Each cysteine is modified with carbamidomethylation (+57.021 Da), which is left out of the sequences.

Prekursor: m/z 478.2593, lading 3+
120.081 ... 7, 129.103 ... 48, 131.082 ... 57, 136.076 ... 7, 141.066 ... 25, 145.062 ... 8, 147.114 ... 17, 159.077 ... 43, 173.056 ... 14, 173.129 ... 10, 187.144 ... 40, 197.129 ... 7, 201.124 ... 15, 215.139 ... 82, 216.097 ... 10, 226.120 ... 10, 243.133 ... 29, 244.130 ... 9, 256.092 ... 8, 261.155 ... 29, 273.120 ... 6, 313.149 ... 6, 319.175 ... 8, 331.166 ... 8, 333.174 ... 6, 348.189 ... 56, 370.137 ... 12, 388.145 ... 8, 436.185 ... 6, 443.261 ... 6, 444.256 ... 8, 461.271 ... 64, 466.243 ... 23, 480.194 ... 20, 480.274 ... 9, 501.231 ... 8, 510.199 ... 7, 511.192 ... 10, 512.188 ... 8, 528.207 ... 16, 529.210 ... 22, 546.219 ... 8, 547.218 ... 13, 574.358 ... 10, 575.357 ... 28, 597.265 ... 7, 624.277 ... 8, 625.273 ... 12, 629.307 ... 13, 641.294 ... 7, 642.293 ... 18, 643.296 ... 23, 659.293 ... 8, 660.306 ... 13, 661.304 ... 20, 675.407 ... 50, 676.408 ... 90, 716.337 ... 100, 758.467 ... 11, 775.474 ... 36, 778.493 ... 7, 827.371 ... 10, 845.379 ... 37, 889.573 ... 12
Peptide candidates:
- GTDGSQIVTILSNK (99%)
Modifications: none; Precursor mass error: -0.6 ppm; Bond coverage: 9 of 13; Precursor neutral mass: 1431.756 Da
Assigned peaks:
120.081 ... 7 unknown, 129.103 ... 48 y1-H2O, 131.082 ... 57 y2(2+), 136.076 ... 7 unknown, 141.066 ... 25 b2-H2O, 145.062 ... 8 unknown, 147.114 ... 17 y1, 159.077 ... 43 b2, 173.056 ... 14 unknown, 173.129 ... 10 unknown, 187.144 ... 40 unknown, 197.129 ... 7 unknown, 201.124 ... 15 unknown, 215.139 ... 82 unknown, 216.097 ... 10 unknown, 226.120 ... 10 unknown, 243.133 ... 29 unknown, 244.130 ... 9 y2-NH3, 256.092 ... 8 b3-H2O, 261.155 ... 29 y2, 273.120 ... 6 internal GSQ, 313.149 ... 6 unknown, 319.175 ... 8 unknown, 331.166 ... 8 y3-NH3, 333.174 ... 6 unknown, 348.189 ... 56 y3, 370.137 ... 12 unknown, 388.145 ... 8 internal DGSQ, 436.185 ... 6 unknown, 443.261 ... 6 y4-H2O, 444.256 ... 8 unknown, 461.271 ... 64 y4, 466.243 ... 23 unknown, 480.194 ... 20 unknown, 480.274 ... 9 unknown, 501.231 ... 8 unknown, 510.199 ... 7 unknown, 511.192 ... 10 unknown, 512.188 ... 8 unknown, 528.207 ... 16 b6-H2O, 529.210 ... 22 unknown, 546.219 ... 8 b6, 547.218 ... 13 unknown, 574.358 ... 10 y5, 575.357 ... 28 unknown, 597.265 ... 7 unknown, 624.277 ... 8 unknown, 625.273 ... 12 unknown, 629.307 ... 13 unknown, 641.294 ... 7 b7-H2O, 642.293 ... 18 unknown, 643.296 ... 23 unknown, 659.293 ... 8 b7, 660.306 ... 13 unknown, 661.304 ... 20 unknown, 675.407 ... 50 y6, 676.408 ... 90 unknown, 716.337 ... 100 unknown, 758.467 ... 11 unknown, 775.474 ... 36 unknown, 778.493 ... 7 unknown, 827.371 ... 10 unknown, 845.379 ... 37 unknown, 889.573 ... 12 unknown

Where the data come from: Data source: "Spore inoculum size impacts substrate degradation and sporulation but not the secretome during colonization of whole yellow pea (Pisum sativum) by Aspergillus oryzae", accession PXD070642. Species listed for the study: Lathyrus oleraceus and Aspergillus oryzae RIB40. Sample details: material: aqueous extract of colonized pea; time: 7 days; medium: whole yellow pea (solid-state fermentation). Digestion: trypsin. Measured on Orbitrap Exploris 480.